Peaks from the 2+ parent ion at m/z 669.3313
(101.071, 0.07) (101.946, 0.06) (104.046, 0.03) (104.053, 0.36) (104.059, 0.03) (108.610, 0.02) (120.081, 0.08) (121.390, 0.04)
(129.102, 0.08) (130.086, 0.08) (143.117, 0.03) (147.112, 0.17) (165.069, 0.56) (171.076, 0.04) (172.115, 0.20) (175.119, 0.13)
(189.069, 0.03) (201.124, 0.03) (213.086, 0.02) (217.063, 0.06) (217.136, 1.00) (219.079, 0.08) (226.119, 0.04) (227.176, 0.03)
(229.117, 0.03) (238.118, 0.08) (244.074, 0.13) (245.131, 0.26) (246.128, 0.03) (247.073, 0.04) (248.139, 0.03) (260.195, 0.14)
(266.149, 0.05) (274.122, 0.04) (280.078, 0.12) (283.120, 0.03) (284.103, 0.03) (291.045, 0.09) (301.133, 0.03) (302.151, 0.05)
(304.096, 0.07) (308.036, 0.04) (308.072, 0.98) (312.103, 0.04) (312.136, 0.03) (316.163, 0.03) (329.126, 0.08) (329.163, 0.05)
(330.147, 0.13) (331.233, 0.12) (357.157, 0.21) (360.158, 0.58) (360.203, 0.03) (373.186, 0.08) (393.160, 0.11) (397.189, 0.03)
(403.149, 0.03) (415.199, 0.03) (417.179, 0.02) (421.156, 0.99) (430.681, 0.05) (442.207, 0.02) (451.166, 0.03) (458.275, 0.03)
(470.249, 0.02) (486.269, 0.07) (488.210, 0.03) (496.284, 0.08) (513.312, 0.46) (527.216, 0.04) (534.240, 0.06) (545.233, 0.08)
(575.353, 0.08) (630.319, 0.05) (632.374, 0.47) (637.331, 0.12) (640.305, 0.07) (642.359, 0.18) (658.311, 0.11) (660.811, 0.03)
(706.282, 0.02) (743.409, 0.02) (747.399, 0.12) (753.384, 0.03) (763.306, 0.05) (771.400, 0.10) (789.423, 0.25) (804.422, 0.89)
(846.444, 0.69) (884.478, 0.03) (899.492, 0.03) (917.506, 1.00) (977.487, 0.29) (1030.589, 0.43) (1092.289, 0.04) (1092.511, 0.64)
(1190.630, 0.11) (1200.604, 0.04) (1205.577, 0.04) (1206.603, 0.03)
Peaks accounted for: 147.11 (y1), 260.20 (y2), 331.23 (y3), 575.35 (y5), 632.37 (y6), 747.40 (y7), 804.42 (y8), 917.51 (y9), 1030.59 (y10), 1190.63 (y11), 308.07 (b2), 421.16 (b3), 534.24 (b4), 706.28 (b6), 763.31 (b7), 129.10 (y1-H2O), 130.09 (y1-NH3), 899.49 (y9-H2O), 244.07 (b2-CH4SO), 357.16 (b3-CH4SO), 403.15 (b3-H2O), 280.08 (a2), 393.16 (a3), 637.33 (precursor-CH4SO 2+), 660.81 (precursor-NH3 2+), 227.18 (int. IL), 246.13 (int. C[Carbamidomethyl]I-CO), 274.12 (int. C[Carbamidomethyl]I), 302.15 (int. GPF), 316.16 (int. PFA), 373.19 (int. GPFA), 104.05 (M immonium), 120.08 (F immonium)
Potential peptides:
#1 M[Oxidation]C[Carbamidomethyl]ILGDGPFAIK (0.99)
PTMs: oxidation on M1 and carbamidomethylation on C2 | Elemental formula: C59H96N14O17S2 | Calculated mass: 1336.6519 Da | Mass error: -2.9 ppm | Matched intensity: 48% | Bond coverage: 10 of 11 | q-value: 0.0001

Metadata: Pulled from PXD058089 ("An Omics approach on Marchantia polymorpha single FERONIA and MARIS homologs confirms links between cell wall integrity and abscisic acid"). Source organism: Marchantia polymorpha. The sample: run type: fraction series; material: thallus with rhizoids; pooled conditions: Tak-1, Tak-2, Mpfer-1, Mpmri-1; extract: strong cation exchange fractionation; fraction: SCX fraction 7. Enzymatic digestion was performed using trypsin. The fragmentation method was HCD, and the measurements were made on Q Exactive Plus.